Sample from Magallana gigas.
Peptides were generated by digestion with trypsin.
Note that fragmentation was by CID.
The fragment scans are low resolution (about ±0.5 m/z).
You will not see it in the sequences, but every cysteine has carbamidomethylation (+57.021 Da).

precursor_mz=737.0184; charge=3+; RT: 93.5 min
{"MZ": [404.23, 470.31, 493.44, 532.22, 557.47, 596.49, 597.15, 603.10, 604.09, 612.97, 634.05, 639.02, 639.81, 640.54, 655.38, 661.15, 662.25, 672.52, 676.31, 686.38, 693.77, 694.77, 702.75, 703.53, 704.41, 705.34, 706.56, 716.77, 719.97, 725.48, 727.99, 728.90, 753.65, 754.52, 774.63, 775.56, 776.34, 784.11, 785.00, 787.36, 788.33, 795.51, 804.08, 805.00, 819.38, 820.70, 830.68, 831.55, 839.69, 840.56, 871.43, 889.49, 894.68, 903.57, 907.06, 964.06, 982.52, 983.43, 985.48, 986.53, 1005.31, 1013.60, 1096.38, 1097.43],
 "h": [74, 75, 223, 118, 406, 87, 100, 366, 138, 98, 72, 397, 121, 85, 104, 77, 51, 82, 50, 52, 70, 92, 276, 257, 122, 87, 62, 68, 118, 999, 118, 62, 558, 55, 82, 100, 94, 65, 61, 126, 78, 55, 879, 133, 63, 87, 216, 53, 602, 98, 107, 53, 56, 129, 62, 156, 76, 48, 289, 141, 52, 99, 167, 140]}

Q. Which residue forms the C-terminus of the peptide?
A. Arginine [R].

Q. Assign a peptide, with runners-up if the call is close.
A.
1. (pyro)-QYEQATTQYKPNIDELER | 99%

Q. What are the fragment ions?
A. {"404.23": "b3", "493.44": "y8++", "532.22": "b4", "557.47": "y9++", "603.10": "b5", "604.09": "b5 isotope", "612.97": "b10++", "639.02": "y10++", "686.38": "b6-H2O", "702.75": "y11++", "753.65": "y12++", "787.36": "b7-H2O", "804.08": "y13++", "839.69": "y14++", "871.43": "y7-NH3", "903.57": "y15++", "985.48": "y8", "986.53": "y8 isotope", "1096.38": "b9", "1097.43": "b9 isotope"}

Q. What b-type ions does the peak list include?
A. b3, b4, b5, b9 and b10.